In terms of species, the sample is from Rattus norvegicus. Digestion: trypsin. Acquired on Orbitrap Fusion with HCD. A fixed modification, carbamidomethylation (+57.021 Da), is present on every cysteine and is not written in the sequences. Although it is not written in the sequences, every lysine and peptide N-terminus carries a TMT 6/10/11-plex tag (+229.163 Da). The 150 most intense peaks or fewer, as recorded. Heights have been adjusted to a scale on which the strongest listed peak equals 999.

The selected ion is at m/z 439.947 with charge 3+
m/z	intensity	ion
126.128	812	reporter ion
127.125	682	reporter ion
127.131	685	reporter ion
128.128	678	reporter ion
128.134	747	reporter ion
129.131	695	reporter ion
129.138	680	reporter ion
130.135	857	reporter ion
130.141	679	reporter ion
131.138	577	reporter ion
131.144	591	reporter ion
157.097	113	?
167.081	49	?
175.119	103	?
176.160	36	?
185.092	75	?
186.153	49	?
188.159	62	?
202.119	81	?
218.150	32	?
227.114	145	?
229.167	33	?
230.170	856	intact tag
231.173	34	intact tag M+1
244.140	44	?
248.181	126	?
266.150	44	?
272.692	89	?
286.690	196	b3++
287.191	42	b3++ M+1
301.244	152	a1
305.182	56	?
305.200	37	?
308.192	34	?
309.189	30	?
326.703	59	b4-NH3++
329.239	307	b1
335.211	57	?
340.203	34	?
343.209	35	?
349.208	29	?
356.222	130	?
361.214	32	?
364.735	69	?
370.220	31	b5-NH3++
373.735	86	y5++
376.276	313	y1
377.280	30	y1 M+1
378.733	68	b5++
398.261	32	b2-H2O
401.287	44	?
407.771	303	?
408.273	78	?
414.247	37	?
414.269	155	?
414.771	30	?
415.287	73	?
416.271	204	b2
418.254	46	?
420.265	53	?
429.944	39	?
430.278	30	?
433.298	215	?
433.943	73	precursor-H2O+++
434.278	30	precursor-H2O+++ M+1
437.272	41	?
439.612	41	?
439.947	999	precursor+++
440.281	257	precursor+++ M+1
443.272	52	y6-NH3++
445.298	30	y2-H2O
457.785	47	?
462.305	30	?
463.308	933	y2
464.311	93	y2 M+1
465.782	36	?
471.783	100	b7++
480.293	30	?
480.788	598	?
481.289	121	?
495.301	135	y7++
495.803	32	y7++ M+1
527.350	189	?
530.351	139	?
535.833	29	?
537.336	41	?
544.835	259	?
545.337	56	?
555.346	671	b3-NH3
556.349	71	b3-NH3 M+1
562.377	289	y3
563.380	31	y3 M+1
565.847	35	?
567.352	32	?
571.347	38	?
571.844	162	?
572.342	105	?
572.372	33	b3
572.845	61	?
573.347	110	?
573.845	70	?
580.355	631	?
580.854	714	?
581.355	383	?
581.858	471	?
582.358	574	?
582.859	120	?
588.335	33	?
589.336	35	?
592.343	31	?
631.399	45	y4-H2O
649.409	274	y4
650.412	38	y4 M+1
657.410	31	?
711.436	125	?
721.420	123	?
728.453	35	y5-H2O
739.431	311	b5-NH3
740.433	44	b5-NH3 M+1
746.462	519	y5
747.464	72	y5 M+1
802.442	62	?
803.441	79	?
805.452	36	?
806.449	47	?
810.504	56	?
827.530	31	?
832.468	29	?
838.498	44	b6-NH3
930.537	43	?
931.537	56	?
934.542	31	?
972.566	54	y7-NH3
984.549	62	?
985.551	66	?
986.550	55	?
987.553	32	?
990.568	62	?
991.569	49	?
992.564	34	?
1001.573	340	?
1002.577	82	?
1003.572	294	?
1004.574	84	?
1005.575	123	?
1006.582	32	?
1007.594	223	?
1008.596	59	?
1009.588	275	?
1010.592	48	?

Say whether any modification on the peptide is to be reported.
None.

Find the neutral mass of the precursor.
1316.819 Da, calculated as (m/z − 1.00728) × 3.

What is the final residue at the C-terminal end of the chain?
K (lysine).

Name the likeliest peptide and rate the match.
- VSRPSVSK, near certain, 99%

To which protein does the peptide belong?
Ankyrin 3 (Ank3, A0ABK0M8U1), residues 2945 to 2952.

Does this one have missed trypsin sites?
Count: 0.